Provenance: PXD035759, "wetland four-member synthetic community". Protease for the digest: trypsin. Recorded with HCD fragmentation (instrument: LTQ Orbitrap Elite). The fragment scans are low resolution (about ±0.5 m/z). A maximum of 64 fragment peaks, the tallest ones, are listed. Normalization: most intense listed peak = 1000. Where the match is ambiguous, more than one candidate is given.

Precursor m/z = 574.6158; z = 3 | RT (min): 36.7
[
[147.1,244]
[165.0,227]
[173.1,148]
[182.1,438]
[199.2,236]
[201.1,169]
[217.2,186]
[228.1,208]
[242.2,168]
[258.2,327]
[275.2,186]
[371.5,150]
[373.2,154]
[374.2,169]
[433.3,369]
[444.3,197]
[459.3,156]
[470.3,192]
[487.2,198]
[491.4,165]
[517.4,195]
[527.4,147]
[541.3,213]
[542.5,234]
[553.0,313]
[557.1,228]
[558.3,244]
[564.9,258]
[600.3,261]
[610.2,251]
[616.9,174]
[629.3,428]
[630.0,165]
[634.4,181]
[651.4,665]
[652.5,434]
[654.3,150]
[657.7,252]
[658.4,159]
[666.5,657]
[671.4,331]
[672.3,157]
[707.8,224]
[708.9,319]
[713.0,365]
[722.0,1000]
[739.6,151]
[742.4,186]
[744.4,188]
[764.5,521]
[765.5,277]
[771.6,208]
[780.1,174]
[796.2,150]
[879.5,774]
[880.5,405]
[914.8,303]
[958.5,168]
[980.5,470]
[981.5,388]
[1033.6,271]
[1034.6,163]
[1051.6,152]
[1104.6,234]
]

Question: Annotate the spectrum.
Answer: y7 (879.5) | y5 (651.4) | y6 (764.5) | y8 (980.5) | y7 isotope (880.5) | y4 (433.3) | b7 (671.4) | y6 isotope (765.5) | y9-H2O (1033.6) | b6 (600.3) | y1 (147.1) | y10-H2O (1104.6) | b2 (228.1) | b5 (487.2) | b5-NH3 (470.3) | y4++ (217.2) | b8 (742.4) | y2 (275.2) | y5-NH3 (634.4) | b10 (958.5) | y9-H2O isotope (1034.6) | b7 isotope (672.3) | a5 (459.3) | y9 (1051.6) | b7-NH3 (654.3) | b11-H2O++ (527.4)

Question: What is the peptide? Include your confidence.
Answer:
  INDSGLAATDLW[Dioxidation]SAQK 90%